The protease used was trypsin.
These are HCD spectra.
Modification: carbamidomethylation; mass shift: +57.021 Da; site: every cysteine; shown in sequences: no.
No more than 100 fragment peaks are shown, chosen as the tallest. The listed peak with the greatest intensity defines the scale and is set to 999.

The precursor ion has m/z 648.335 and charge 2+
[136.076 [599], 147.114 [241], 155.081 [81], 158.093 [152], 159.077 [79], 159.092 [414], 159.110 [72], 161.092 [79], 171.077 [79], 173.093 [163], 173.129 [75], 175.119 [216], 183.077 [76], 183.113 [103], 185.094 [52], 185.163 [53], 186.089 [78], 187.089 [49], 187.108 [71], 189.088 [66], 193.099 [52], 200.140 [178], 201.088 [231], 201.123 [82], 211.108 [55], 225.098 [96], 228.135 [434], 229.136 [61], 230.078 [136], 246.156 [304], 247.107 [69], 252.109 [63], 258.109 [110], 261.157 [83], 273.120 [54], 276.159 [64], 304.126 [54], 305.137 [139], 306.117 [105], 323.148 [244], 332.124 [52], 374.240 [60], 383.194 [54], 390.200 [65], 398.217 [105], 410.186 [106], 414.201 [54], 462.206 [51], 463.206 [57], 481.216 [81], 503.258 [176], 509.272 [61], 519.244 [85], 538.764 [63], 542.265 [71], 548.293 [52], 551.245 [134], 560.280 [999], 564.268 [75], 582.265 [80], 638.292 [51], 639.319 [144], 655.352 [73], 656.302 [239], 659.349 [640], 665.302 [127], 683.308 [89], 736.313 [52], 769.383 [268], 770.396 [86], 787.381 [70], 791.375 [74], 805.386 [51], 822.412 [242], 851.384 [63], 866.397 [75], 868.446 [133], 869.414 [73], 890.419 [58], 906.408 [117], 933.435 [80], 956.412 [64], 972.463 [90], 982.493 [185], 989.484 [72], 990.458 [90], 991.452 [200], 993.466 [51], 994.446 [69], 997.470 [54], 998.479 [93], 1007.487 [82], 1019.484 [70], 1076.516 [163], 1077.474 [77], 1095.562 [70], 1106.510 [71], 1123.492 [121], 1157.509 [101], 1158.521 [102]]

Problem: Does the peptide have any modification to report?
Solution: No modification to report.

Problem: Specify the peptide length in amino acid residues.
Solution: It contains 11 residues.

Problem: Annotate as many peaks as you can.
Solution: 769.383 (y6), 147.114 (y1), 656.302 (y5), 201.088 (b2), 982.493 (y8), 173.093 (a2), 639.319 (precursor-H2O^2), 868.446 (y7), 519.244 (y4), 183.077 (b2-H2O), 1095.562 (y9), 390.200 (y3), 276.159 (y2), 509.272 (b5-H2O), 548.293 (y9^2), 638.292 (y5-H2O)

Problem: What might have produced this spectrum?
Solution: EALNVLHENEK
Estimated probability: 99%

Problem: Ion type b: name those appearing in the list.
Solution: b2.

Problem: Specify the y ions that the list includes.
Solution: y1, y2, y3, y4, y5, y6, y7, y8 and y9.

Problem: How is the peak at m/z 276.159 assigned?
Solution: The m/z 276.159 peak is y2, meaning the last 2 residues (EK), charge 1+.